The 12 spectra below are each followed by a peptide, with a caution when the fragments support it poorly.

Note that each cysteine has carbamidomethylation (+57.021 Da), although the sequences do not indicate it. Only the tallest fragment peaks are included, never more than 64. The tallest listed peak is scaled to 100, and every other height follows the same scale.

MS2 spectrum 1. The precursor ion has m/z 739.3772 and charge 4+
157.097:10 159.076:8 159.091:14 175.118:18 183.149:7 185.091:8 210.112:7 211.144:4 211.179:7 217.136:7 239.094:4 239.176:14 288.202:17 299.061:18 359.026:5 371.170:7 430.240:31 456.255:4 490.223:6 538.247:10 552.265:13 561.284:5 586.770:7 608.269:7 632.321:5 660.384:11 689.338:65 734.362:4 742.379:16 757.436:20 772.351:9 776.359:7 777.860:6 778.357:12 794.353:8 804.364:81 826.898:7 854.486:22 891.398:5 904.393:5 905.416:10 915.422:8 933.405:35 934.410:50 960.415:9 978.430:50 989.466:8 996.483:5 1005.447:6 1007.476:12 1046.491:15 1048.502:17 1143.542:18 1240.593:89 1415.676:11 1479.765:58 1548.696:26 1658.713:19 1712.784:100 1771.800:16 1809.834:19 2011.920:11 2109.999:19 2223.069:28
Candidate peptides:
1) SAGAENPRPFS(+79.97)PPRAPPPPPPPPPPPPR, probability 0.40
Observed mass: 2953.480 Da
Matched peaks: 1712.784 is b16; 854.486 is y8; 757.436 is y7; 1809.834 is b17; 175.118 is y1; 660.384 is y6; 905.416 is b17^2; 159.076 is b2

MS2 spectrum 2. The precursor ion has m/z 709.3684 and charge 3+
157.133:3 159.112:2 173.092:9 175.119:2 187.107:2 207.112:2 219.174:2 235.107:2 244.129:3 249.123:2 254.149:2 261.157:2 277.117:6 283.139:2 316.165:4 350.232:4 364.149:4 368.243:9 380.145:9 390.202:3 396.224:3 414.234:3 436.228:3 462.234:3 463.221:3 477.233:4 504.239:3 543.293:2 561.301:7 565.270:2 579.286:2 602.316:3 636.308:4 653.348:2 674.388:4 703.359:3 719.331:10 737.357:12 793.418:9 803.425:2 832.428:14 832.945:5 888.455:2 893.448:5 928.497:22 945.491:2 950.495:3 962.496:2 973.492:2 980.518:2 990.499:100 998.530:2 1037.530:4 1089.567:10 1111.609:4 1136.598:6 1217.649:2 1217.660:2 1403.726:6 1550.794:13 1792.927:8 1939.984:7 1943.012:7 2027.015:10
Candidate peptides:
1) VSFELFADKVPK(+27.99)TAENFR, probability 0.90
Monoisotopic mass: 2125.0844 Da; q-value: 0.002; Observed mass: 2125.083 Da
Matched peaks: 990.499 is y8; 1550.794 is y13; 737.357 is y6; 2027.015 is y17; 1089.567 is y9; 173.092 is internal TA; 1792.927 is y15; 1939.984 is y16; 1403.726 is y12; 1136.598 is b10; 277.117 is internal FE; 893.448 is y7; 364.149 is internal SFE; 316.165 is b3-H2O; 636.308 is y5; 477.233 is internal SFEL; 1037.530 is b9; 463.221 is b4; 462.234 is internal FADK; 390.202 is internal FEL; 703.359 is precursor-H2O^3; 244.129 is internal DK; 414.234 is internal ADKV; 436.228 is y3; 187.107 is b2; 175.119 is y1; 235.107 is internal SF; 261.157 is internal LF; 283.139 is y4^2; 565.270 is y4; 207.112 is internal SF-CO; 249.123 is internal FE-CO; 254.149 is internal PK(+27.99); 1217.660 is y10; 159.112 is a2; 888.455 is y15-NH3^2

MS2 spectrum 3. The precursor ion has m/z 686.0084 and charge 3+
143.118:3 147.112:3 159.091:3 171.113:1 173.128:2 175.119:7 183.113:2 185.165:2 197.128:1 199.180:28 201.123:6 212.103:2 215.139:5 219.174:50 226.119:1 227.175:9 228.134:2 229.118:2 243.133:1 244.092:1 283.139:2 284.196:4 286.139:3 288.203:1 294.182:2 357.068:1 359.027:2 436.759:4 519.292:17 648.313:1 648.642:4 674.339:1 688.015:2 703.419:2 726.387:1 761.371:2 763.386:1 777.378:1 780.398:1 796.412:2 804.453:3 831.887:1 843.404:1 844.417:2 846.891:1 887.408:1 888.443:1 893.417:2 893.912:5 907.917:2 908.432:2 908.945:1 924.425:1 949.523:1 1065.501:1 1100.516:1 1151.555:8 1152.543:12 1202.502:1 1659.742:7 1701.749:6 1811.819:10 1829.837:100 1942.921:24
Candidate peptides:
1) IIGLDQVAGMSETALPGAFK with a calcium ion in place of two protons (+37.947 Da) (unlocalised), probability 0.90
Observed mass: 2055.003 Da
Matched peaks: 1829.837 is y18; 199.180 is a2; 1942.921 is y19; 519.292 is y5; 1811.819 is y18-H2O; 227.175 is b2; 1659.742 is y16; 284.196 is b3; 147.112 is y1; 804.453 is y8; 143.118 is internal IG-CO; 228.134 is internal QV; 183.113 is y3^2; 703.419 is y7; 294.182 is y2; 226.119 is internal PGA; 777.378 is b7; 648.313 is y19^3; 171.113 is internal IG

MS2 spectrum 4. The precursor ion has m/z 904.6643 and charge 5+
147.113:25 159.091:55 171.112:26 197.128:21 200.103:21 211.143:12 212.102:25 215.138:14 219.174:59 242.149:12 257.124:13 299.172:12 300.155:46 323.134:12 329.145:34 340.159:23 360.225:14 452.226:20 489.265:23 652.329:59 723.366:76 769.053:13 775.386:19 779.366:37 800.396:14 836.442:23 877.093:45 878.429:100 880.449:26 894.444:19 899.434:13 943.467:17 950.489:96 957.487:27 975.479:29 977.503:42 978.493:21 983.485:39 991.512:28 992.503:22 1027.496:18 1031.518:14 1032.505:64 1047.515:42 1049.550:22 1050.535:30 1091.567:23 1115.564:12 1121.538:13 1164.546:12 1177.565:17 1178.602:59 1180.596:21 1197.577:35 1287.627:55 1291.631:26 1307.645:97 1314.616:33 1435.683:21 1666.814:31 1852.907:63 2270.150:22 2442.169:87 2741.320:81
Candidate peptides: no confident match
Observed mass: 4518.285 Da

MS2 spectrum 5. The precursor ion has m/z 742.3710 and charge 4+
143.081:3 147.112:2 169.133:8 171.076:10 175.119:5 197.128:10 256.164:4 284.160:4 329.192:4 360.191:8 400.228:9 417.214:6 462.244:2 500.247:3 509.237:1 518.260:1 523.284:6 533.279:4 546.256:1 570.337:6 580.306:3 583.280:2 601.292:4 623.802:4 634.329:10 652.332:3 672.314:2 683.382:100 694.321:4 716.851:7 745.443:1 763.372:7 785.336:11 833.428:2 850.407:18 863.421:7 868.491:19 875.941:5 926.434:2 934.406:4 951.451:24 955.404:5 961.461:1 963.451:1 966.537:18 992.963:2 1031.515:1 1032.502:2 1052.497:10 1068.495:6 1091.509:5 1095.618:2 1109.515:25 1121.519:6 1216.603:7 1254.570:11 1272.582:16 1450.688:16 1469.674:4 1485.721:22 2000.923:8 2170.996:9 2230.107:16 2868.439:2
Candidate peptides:
1) GPTGPIGP(+15.99)P(+15.99)GPAGQP(+15.99)GDKGEGGAP(+15.99)GLP(+15.99)GIAGPR, probability 0.30
Observed mass: 2965.455 Da
Matched peaks: 683.382 is y7; 966.537 is y10; 2170.996 is b25; 400.228 is y4; 2000.923 is b23; 863.421 is b10; 1216.603 is b14; 523.284 is b6; 570.337 is y6; 875.941 is y19^2; 175.119 is y1; 284.160 is internal IGP(+15.99); 329.192 is y3; 580.306 is b7; 509.237 is internal P(+15.99)P(+15.99)GPAG; 1031.515 is b12

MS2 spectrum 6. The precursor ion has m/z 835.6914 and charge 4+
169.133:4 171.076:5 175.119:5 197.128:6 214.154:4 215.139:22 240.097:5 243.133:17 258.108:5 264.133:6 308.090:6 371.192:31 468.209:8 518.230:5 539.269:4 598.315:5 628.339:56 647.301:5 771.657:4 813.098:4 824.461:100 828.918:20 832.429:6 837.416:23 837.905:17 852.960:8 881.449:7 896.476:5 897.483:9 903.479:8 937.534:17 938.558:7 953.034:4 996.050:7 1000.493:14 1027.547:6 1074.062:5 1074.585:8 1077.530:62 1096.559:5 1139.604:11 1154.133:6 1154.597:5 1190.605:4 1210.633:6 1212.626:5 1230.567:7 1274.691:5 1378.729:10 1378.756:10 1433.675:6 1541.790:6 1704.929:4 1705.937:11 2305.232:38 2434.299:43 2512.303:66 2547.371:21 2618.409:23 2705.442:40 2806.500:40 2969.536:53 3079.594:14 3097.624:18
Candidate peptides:
1) LEQYTSAIEGTK(+27.99)SAKPTKPAASDLPVPAEGVR, probability 0.70
2) LEQYTSAIEGT(+27.99)KSAKPTKPAASDLPVPAEGVR, probability 0.05
3) LEQYTS(+27.99)AIEGTKSAKPTKPAASDLPVPAEGVR, probability 0.05
Observed mass: 3338.736 Da
Matched peaks, assuming the first: 824.461 is y8; 628.339 is y6; 2969.536 is y29; 2434.299 is y24; 2705.442 is y27; 2806.500 is y28; 2305.232 is y23; 371.192 is b3; 2618.409 is y26; 215.139 is a2; 2547.371 is y25; 3097.624 is y30; 243.133 is b2; 937.534 is y9; 3079.594 is y30-H2O; 1139.604 is y11; 1378.729 is y14; 852.960 is y17^2; 996.050 is y20^2; 197.128 is internal PV; 1210.633 is y12; 258.108 is internal EQ; 240.097 is internal EQ-H2O; 175.119 is y1; 1704.929 is y17; 169.133 is internal PV-CO

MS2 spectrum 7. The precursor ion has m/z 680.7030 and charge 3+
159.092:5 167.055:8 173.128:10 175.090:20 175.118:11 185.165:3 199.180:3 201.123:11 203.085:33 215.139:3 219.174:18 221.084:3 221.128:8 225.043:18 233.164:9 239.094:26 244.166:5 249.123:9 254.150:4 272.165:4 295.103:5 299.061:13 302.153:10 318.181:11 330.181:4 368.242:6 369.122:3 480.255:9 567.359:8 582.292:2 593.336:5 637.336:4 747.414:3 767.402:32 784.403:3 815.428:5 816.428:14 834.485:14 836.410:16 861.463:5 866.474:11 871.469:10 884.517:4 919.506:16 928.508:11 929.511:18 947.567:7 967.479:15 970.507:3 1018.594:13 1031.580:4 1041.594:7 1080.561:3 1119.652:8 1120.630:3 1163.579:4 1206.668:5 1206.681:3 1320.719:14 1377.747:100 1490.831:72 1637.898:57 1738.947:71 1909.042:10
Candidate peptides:
1) MAVTFIGNSTAIQELFK(+14.02)R, probability 0.70
2) MAVTFIGNSTAIQE(+14.02)LFKR, probability 0.15
Observed mass: 2039.087 Da
Matched peaks, assuming the first: 1377.747 is y12; 1490.831 is y13; 1738.947 is y15; 1637.898 is y14; 203.085 is b2; 175.090 is a2; 919.506 is y16^2; 834.485 is y6; 1320.719 is y11; 1018.594 is y8; 175.118 is y1; 318.181 is internal FIG; 201.123 is internal VT; 1909.042 is y17; 302.153 is b3; 173.128 is internal VT-CO; 249.123 is internal TF; 221.128 is internal TF-CO; 1119.652 is y9; 947.567 is y7; 861.463 is y15-NH3^2; 1206.681 is y10

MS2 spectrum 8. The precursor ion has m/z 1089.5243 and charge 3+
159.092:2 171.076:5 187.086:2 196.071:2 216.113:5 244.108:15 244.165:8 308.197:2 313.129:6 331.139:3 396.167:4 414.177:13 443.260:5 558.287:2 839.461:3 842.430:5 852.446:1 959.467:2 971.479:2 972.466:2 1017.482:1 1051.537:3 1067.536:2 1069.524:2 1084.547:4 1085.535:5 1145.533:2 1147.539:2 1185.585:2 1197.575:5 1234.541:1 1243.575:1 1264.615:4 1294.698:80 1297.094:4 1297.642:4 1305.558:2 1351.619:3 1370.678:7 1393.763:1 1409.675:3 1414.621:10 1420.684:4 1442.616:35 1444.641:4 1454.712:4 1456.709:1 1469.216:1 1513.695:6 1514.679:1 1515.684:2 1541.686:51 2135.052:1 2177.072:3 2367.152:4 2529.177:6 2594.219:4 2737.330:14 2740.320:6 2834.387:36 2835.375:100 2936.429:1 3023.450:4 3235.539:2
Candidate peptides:
1) GWSTPPICSFTK(+27.99)GECHVPILEANVDAQPK, probability 0.85
Monoisotopic mass: 3265.5536 Da; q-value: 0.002; Observed mass: 3265.551 Da
Matched peaks: 2835.375 is y25; 1294.698 is y12; 244.108 is b2; 414.177 is b4-H2O; 244.165 is y2; 313.129 is b3-H2O; 443.260 is y4; 842.430 is y8; 216.113 is a2; 1297.094 is b23-NH3^2; 1084.547 is y10; 331.139 is b3; 1409.675 is y25-NH3^2; 971.479 is y9; 308.197 is internal PPI; 558.287 is y5; 159.092 is imm(W); 1067.536 is y19^2; 1234.541 is b11; 2936.429 is y26; 1393.763 is y13

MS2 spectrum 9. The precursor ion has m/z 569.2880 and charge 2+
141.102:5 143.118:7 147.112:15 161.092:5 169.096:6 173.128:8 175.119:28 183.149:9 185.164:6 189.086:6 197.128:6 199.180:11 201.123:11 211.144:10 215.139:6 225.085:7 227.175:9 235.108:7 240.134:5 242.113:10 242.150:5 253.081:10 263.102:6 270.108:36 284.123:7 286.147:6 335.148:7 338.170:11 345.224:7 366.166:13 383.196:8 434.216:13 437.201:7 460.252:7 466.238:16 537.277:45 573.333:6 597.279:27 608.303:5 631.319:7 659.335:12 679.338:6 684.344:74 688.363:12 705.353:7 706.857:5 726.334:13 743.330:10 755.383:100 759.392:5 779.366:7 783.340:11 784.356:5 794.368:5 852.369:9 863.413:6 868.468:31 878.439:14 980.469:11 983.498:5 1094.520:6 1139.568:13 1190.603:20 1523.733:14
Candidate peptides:
1) (+26.02)-QDIAFAYQR, probability 0.85
Monoisotopic mass: 1136.5615 Da; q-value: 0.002; Observed mass: 1136.561 Da
Matched peaks: 755.383 is y6; 684.344 is y5; 537.277 is y4; 270.108 is b2; 868.468 is y7; 175.119 is y1; 466.238 is y3; 366.166 is b3-NH3; 242.113 is a2; 253.081 is b2-NH3; 383.196 is b3; 437.201 is b4-NH3; 235.108 is internal AY; 286.147 is y2-NH3; 983.498 is y8

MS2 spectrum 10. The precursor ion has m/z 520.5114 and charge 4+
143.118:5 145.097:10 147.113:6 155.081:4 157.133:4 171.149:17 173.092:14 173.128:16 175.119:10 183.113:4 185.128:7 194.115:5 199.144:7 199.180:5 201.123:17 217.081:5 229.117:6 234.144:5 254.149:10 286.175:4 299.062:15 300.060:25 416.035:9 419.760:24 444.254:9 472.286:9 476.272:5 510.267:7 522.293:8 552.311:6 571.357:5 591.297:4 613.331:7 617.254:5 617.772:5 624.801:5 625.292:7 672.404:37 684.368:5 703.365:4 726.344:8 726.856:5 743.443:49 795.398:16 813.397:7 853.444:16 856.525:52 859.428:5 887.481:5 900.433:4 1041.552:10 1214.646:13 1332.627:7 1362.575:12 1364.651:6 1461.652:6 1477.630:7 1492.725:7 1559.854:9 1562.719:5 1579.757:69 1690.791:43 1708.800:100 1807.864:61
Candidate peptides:
1) ATVVESSEK(+14.02)AYSEAHEISK, probability 0.65
2) ATVVESSE(+14.02)KAYSEAHEISK, probability 0.15
3) ATVVE(+14.02)SSEKAYSEAHEISK, probability 0.05
Observed mass: 2078.016 Da
Matched peaks, assuming the first: 1708.800 is y15; 1579.757 is y14; 1807.864 is y16; 1690.791 is y15-H2O; 171.149 is internal VV-CO; 201.123 is internal TV; 173.128 is internal TV-CO; 795.398 is y7-H2O; 173.092 is b2; 254.149 is b3-H2O; 145.097 is a2; 813.397 is y7; 625.292 is b12-NH3^2; 613.331 is y5; 199.144 is internal VV; 1492.725 is y13; 229.117 is internal VE; 147.113 is y1; 684.368 is y6; 476.272 is y4; 1562.719 is y14-NH3; 234.144 is y2; 217.081 is internal ES; 624.801 is b12-H2O^2; 155.081 is b2-H2O; 183.113 is internal TV-H2O; 900.433 is y8

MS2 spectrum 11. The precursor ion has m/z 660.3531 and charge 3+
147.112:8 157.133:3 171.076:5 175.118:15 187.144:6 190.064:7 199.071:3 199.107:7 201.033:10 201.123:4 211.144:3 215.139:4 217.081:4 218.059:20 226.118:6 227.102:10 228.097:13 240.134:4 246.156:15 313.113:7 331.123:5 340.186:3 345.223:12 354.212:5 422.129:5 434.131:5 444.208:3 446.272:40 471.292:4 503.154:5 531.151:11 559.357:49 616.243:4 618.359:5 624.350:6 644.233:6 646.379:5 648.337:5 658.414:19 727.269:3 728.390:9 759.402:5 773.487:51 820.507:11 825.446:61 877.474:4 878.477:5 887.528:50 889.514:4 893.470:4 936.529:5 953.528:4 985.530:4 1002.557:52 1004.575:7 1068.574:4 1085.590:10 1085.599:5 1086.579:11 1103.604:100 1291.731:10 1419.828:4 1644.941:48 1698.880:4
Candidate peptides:
1) K(+14.02)SQIFSTASDNQPTVTIK, probability 0.30
Observed mass: 1978.037 Da
Matched peaks: 658.414 is y6; 147.112 is y1; 618.359 is b5; 471.292 is b4; 877.474 is b8

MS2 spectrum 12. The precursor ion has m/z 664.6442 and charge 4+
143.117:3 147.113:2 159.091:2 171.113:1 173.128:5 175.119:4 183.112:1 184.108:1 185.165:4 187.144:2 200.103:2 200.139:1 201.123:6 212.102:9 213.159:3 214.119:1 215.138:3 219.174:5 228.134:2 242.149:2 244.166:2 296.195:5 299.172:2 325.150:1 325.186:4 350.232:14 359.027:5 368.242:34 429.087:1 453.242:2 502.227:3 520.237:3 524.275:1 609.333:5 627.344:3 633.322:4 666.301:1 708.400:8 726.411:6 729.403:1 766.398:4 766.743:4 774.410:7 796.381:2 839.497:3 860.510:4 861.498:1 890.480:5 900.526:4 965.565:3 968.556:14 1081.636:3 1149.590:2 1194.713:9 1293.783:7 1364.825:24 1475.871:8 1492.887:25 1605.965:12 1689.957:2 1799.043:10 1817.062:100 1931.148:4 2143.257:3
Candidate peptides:
1) VTIAQGGVLPNIQAVLLPK(+14.02)KTESHK, probability 0.35
2) VTIAQGGVLPNIQAVLLPKK(+14.02)TESHK, probability 0.35
3) VTIAQGGVLPNIQAVLLPKKTE(+14.02)SHK, probability 0.10
Observed mass: 2654.548 Da
Matched peaks, assuming the first: 1817.062 is y16; 1492.887 is y13; 1364.825 is y12; 968.556 is y8; 1605.965 is y14; 1799.043 is y16-H2O; 212.102 is internal PN; 1194.713 is y10; 708.400 is b8-H2O; 1475.871 is y13-NH3; 1293.783 is y11; 726.411 is b8; 201.123 is b2; 296.195 is b3-H2O; 609.333 is b7-H2O; 173.128 is a2; 325.186 is internal LPN; 185.165 is internal VL-CO; 860.510 is y15^2; 900.526 is y16-NH3^2; 213.159 is internal VL; 627.344 is b7; 143.117 is internal AV-CO; 965.565 is y17^2; 1081.636 is y9; 839.497 is b9; 2143.257 is y20; 215.138 is internal TI; 187.144 is internal TI-CO; 147.113 is y1; 228.134 is internal NI; 299.172 is internal QAV; 200.103 is internal AQ; 242.149 is internal IQ; 453.242 is internal PNIQ; 214.119 is internal GGV; 183.112 is b2-H2O; 200.139 is internal NI-CO; 171.113 is internal AV; 184.108 is internal PN-CO

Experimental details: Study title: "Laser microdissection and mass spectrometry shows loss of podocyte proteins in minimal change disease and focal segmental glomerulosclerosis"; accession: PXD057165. Biological source: Homo sapiens. Proteins were digested with trypsin. Source instrument: Q Exactive.